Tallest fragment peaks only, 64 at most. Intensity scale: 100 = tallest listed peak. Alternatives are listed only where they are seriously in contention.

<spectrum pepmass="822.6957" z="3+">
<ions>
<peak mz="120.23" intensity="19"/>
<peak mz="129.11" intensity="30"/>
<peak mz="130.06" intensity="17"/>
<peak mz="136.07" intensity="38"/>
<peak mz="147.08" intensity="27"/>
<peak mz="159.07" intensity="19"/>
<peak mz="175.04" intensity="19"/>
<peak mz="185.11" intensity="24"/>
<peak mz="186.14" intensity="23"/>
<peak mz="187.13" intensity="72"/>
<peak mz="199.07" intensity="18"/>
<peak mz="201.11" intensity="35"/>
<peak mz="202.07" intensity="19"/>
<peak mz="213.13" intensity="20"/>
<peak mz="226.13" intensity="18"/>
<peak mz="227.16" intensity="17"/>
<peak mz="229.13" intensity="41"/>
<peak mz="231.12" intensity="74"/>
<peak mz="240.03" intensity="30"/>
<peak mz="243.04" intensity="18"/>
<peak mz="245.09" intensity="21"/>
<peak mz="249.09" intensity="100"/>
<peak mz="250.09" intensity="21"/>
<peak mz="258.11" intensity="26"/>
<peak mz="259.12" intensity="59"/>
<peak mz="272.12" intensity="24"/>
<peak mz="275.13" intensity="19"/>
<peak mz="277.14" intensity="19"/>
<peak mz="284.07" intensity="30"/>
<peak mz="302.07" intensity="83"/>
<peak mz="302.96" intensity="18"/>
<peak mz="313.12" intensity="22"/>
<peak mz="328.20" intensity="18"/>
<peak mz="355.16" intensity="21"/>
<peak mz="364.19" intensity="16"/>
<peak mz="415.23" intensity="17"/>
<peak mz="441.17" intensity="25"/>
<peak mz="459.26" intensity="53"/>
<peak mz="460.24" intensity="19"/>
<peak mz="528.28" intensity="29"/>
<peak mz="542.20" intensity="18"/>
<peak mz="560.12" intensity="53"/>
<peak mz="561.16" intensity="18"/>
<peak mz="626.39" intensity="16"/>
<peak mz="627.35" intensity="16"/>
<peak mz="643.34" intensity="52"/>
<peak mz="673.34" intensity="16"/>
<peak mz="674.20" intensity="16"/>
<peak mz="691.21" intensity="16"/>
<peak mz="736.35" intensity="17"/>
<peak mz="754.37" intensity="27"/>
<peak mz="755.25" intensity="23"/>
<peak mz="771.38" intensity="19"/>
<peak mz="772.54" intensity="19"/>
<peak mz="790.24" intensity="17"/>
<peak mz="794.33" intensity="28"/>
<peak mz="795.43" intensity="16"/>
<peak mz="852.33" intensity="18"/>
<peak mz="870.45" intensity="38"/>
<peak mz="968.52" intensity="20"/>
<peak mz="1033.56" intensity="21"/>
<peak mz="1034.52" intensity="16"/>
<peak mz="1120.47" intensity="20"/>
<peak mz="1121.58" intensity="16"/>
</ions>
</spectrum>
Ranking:
- EFGEDLVEQNSSYVQDS[+79.9663]PSKK, probability 0.95
Chemical formula: C102H157N26O43P
Error: +0.7 ppm
Explained intensity: 38%
Protein match: mRNA cap guanine-N(7) methyltransferase (Rnmt, Q9D0L8)
Residues: 48-68
Protein's organism: Mus musculus
Peaks accounted for: 147.08 is y1; 275.13 is y2; 459.26 is y4; 626.39 is y5; 968.52 is y8; 277.14 is b2; 691.21 is b6; 129.11 is y1-H2O; 528.28 is y5-H3PO4; 643.34 is y6-H3PO4; 771.38 is y7-H3PO4; 852.33 is y7-NH3; 870.45 is y8-H3PO4; 1033.56 is y9-H3PO4; 259.12 is b2-H2O; 673.34 is b6-H2O; 249.09 is a2; 1120.47 is y10-H3PO4 or y20-H3PO4++; 120.23 is Imm-F; 136.07 is Imm-Y; 460.24 is y4 iso1; 1034.52 is y9-H3PO4 iso1

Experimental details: Sample origin: Mus musculus. Recorded on Orbitrap Fusion Lumos. Low-resolution MS/MS; allow 0.5 m/z on fragment masses.